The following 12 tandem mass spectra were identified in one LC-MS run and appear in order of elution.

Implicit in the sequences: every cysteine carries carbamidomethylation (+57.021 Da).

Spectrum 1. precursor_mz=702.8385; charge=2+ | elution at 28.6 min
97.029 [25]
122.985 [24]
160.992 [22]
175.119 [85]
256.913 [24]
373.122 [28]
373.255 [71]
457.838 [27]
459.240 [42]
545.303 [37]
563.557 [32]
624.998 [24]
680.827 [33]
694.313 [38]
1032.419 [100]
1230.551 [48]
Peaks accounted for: y1 175.119 | y3 373.255 | y5 545.303 | y8++ 459.240 | b9 1032.419 | b11 1230.551 | precursor-NH3++ 694.313
Proposed peptide: TQEETRDGDVVR (90%)
Modifications: none; Explained intensity: 64%

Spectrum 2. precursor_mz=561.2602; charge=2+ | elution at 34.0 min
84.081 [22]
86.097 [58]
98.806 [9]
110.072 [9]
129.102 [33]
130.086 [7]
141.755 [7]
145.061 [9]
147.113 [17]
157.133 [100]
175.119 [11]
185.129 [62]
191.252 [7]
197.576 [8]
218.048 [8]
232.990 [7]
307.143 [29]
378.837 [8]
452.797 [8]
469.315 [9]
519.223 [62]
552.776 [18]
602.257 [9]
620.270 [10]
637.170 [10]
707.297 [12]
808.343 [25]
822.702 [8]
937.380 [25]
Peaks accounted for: y1 147.113 | y2 307.143 | y4 519.223 | y5 620.270 | y6 707.297 | y7 808.343 | y8 937.380 | b2 185.129 | y1-H2O 129.102 | y1-NH3 130.086 | y5-H2O 602.257 | a2 157.133 | imm. K-NH3 84.081 | imm. L/I 86.097
Proposed peptide: ALETSTPDCK (99%)
Modifications: only the fixed ones; Explained intensity: 77%

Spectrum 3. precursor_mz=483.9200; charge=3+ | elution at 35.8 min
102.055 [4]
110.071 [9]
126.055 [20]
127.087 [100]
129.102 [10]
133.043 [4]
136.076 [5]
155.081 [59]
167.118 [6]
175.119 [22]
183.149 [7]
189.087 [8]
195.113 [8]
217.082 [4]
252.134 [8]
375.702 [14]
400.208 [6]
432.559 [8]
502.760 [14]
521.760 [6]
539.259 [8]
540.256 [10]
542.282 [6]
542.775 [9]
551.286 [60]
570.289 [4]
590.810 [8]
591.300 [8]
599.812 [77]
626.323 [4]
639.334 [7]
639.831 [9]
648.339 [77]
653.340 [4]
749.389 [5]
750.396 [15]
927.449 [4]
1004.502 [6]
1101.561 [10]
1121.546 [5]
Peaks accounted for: y1 175.119 | y5 648.339 | y9++ 502.760 | y10 1101.561 | y10++ 551.286 | y11++ 599.812 | y11+++ 400.208 | y12+++ 432.559 | b2 155.081 | b3 252.134 | y10-H2O++ 542.282 | y10-NH3++ 542.775 | y11-H2O++ 590.810 | y11-NH3++ 591.300 | y12-H2O++ 639.334 | y12-NH3++ 639.831 | a2 127.087 | int PP-CO 167.118 | int ST 189.087 | int PP 195.113 | int SE 217.082 | imm. E 102.055
Proposed peptide: GPPPPPTASESTRR (90%)
Modifications: none; Explained intensity: 79%

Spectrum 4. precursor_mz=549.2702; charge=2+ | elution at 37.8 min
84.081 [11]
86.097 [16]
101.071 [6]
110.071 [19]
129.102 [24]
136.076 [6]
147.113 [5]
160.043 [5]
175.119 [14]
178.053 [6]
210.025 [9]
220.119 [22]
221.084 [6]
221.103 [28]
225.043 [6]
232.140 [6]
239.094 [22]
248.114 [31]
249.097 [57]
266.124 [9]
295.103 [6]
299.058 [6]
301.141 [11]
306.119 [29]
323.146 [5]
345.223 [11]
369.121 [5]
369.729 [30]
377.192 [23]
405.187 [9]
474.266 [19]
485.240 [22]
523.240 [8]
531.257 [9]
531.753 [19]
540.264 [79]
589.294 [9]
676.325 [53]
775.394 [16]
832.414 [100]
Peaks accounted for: y1 175.119 | y2 232.140 | y3 345.223 | y4 474.266 | y5 589.294 | y6 676.325 | y7 775.394 | y8 832.414 | y9++ 485.240 | b2 266.124 | b3 323.146 | b2-H2O 248.114 | b2-NH3 249.097 | b3-NH3 306.119 | b4-NH3 405.187 | a1 101.071 | precursor-H2O++ 540.264 | imm. L/I 86.097 | imm. H 110.071
Proposed peptide: QHGVSDELGR (99%)
Modifications: none; Explained intensity: 65%

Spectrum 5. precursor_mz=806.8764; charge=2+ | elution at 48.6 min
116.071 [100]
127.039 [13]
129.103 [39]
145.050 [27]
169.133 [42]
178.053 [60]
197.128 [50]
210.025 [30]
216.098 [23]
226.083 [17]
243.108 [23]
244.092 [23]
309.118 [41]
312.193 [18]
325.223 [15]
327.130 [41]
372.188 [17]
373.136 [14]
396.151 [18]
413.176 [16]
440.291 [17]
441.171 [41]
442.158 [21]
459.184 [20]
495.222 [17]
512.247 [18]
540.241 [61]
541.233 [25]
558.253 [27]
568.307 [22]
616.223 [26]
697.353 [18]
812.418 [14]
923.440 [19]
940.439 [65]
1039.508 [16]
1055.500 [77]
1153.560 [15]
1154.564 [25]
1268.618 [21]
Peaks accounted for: y1 116.071 | y3 312.193 | y4 440.291 | y7 812.418 | y9 1055.500 | y10 1154.564 | y11 1268.618 | b4 459.184 | b5 558.253 | y2-H2O 197.128 | y8-NH3 923.440 | b3-H2O 327.130 | b4-H2O 441.171 | b4-NH3 442.158 | b5-H2O 540.241 | b5-NH3 541.233 | int SQ 216.098 | int QN 243.108 | int DQ 244.092 | int KPV 325.223 | int QDK 372.188 | int DQE 373.136
Proposed peptide: ESQNVDQEQDKPVP (99%)
Modifications: none; Explained intensity: 58%

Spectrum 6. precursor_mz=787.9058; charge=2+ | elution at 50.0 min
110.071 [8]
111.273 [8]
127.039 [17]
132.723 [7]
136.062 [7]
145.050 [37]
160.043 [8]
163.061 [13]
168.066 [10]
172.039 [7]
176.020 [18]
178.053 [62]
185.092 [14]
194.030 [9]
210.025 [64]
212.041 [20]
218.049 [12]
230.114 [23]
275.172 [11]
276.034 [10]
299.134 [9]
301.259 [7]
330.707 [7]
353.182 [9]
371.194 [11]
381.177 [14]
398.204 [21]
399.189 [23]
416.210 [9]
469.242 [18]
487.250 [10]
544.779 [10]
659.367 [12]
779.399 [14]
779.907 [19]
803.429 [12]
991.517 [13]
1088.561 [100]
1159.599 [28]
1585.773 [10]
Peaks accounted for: y3 275.172 | y7 659.367 | y9 803.429 | y11 991.517 | y12 1088.561 | y12++ 544.779 | y13 1159.599 | b2 230.114 | b4 416.210 | b5 487.250 | b3-H2O 299.134 | b4-H2O 398.204 | b4-NH3 399.189 | b5-H2O 469.242 | precursor-NH3++ 779.399 | int SP 185.092 | precursor-NH3++ isotope 779.907
Proposed peptide: QTSVAPTSGSPTSVAGK (90%)
Modifications: none; Explained intensity: 48%

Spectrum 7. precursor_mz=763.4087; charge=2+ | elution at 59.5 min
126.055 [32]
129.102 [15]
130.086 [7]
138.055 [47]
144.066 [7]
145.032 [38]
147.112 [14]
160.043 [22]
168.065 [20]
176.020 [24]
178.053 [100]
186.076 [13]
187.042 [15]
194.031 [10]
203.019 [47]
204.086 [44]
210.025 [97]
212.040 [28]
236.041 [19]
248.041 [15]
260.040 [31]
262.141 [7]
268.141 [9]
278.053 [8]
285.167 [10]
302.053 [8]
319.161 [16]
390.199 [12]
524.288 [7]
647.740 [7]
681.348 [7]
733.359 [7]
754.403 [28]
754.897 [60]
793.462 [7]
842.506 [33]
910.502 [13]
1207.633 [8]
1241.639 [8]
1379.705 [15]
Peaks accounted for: y1 147.112 | y2 262.141 | y3 319.161 | y4 390.199 | y9 733.359 | y14 1241.639 | b2 285.167 | b7 793.462 | b13 1207.633 | b15 1379.705 | y1-H2O 129.102 | y1-NH3 130.086 | b2-NH3 268.141 | b11-H2O++ 524.288 | b15-H2O++ 681.348 | precursor-H2O++ 754.403 | precursor-NH3++ 754.897
Proposed peptide: QRPNLLAGGTGAAGDK (90%)
Modifications: none; Explained intensity: 26%

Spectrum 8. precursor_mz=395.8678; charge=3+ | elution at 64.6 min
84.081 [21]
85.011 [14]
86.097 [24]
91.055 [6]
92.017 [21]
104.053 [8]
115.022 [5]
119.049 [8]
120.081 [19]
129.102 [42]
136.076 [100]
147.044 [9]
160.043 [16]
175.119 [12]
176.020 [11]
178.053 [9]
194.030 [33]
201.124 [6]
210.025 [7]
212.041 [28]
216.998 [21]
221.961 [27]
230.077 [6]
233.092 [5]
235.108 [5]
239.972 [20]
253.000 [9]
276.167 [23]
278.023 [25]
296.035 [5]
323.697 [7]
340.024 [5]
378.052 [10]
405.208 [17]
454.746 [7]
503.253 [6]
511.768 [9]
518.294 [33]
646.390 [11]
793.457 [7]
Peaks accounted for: y1 175.119 | y2 276.167 | y3 405.208 | y4 518.294 | y5 646.390 | y5++ 323.697 | y6 793.457 | y7++ 454.746 | y8++ 511.768 | y8-NH3++ 503.253 | int ND 230.077 | imm. K-NH3 84.081 | imm. L/I 86.097 | imm. F 120.081 | imm. Y 136.076
Proposed peptide: YNDFKIETR (99%)
Modifications: none; Explained intensity: 46%

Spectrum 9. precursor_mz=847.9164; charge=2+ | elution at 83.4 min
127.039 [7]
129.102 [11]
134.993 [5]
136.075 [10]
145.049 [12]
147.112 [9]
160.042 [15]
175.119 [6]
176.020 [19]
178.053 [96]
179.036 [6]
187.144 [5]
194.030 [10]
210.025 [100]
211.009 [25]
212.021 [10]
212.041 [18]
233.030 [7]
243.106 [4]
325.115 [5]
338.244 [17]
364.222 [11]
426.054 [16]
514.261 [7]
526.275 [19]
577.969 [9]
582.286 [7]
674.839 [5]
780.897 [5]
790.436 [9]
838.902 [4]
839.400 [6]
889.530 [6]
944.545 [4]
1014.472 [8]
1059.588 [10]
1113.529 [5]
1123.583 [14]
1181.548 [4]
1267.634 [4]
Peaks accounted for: y1 147.112 | y6 582.286 | y11 1181.548 | b4 514.261 | b8 1014.472 | b9 1113.529 | y1-H2O 129.102 | precursor-H2O++ 838.902 | precursor-NH3++ 839.400 | imm. Y 136.075
Proposed peptide: RIEDEELEVYGSGAK (90%)
Modifications: none; Explained intensity: 13%

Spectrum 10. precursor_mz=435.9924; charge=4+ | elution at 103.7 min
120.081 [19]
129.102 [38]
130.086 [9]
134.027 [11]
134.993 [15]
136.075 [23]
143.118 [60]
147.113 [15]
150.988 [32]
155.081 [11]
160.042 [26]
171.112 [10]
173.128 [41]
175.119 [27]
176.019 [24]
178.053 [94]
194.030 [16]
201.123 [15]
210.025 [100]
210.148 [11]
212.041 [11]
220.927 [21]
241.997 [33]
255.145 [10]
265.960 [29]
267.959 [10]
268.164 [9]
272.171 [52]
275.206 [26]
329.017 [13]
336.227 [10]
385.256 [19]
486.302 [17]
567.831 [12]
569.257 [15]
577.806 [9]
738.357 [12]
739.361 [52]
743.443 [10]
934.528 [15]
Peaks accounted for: y1 175.119 | y2 272.171 | y3 385.256 | y4 486.302 | b11++ 577.806 | y2-NH3 255.145
Proposed peptide: KGEKDIPGLTDTTIPR (90%)
Modifications: none; Explained intensity: 14%

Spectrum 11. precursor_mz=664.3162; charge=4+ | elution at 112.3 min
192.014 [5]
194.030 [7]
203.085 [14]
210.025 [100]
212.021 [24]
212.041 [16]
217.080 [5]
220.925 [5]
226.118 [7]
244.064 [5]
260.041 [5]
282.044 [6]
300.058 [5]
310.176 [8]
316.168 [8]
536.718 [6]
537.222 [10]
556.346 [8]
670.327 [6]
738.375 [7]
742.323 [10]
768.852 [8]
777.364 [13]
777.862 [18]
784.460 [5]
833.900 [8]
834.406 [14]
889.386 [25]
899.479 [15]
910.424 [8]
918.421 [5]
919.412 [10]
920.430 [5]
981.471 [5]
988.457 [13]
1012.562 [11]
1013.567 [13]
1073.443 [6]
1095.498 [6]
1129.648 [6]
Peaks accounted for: y2 310.176 | y6 738.375 | y8 910.424 | y9 981.471 | y10 1095.498 | y14++ 777.364 | y15++ 833.900 | b7 742.323 | b8 889.386 | b9 988.457 | y14-NH3++ 768.852 | y14++ isotope 777.862 | y15++ isotope 834.406
Proposed peptide: GVTHTDMFVLSQDKNAGDADNKYK (90%)
Modifications: none; Explained intensity: 31%

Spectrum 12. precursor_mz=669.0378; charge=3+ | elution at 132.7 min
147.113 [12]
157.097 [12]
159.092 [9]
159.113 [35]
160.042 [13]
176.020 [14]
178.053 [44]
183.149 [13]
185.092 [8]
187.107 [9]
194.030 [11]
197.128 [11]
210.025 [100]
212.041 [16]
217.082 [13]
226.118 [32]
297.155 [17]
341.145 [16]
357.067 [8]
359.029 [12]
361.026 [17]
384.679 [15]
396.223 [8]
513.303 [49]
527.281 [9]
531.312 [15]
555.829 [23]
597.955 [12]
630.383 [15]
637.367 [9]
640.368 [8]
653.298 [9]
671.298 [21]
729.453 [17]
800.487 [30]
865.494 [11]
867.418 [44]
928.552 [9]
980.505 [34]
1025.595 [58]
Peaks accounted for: y1 147.113 | y5 531.312 | y6 630.383 | y7 729.453 | y8 800.487 | y9 928.552 | y10 1025.595 | y10++ 513.303 | b7 671.298 | b8++ 384.679 | b9 867.418 | b10 980.505 | b7-H2O 653.298 | int PV 197.128 | int PQ 226.118 | int PQA 297.155 | int DPGA 341.145 | int PQAV 396.223
Proposed peptide: SKDPGADPVLPQAVVAALEK (99%)
Modifications: none; Explained intensity: 50%

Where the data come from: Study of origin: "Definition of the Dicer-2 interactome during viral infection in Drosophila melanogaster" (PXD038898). Sample origin: Drosophila melanogaster. The study maps in vivo protein partners of Dicer-2 in adult fruit flies by anti-GFP immunoprecipitation and mass spectrometry. Dicer-2 null flies complemented with wild-type, helicase-mutant or RNase III-mutant GFP::Dicer-2 were compared with control lines (wild-type and GFP-expressing) after mock (TRIS) or Drosophila C virus injection, in triplicate. Sample details: material: whole adult flies; extract: anti-GFP immunoprecipitate. The enzyme used for digestion was trypsin. The instrument used was Q Exactive.